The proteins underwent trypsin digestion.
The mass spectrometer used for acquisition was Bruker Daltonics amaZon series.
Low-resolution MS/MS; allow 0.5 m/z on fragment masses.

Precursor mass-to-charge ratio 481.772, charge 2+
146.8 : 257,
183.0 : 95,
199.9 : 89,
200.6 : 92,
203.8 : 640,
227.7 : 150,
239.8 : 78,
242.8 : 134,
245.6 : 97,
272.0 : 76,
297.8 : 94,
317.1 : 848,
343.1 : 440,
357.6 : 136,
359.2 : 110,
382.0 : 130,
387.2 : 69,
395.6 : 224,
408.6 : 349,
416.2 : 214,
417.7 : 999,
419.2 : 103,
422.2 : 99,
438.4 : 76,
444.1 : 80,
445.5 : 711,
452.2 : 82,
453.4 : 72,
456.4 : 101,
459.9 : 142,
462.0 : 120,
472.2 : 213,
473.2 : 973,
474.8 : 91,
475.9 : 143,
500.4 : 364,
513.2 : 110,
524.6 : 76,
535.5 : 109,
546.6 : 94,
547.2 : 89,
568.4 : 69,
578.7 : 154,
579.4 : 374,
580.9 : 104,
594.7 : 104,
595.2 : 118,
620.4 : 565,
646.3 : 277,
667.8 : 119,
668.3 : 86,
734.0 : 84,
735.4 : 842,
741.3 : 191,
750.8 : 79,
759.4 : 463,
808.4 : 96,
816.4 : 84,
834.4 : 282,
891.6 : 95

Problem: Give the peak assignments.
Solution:
| m/z | ion |
|---|---|
| 146.8 | y1 |
| 203.8 | y2 |
| 317.1 | y3 |
| 416.2 | y4 |
| 473.2 | y5 |
| 620.4 | y6 |
| 735.4 | y7 |
| 834.4 | y8 |
| 417.7 | y8 2+ |
| 891.6 | y9 |
| 343.1 | b4 |
| 547.2 | b6 |
| 646.3 | b7 |
| 759.4 | b8 |
| 816.4 | b9 |
| 472.2 | b5-H2O |
| 741.3 | b8-H2O |

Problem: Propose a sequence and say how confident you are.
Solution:
  AGVDFGVLGK	0.99

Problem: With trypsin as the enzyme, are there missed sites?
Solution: None were missed.

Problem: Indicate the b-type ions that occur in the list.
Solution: b4, b6, b7, b8 and b9.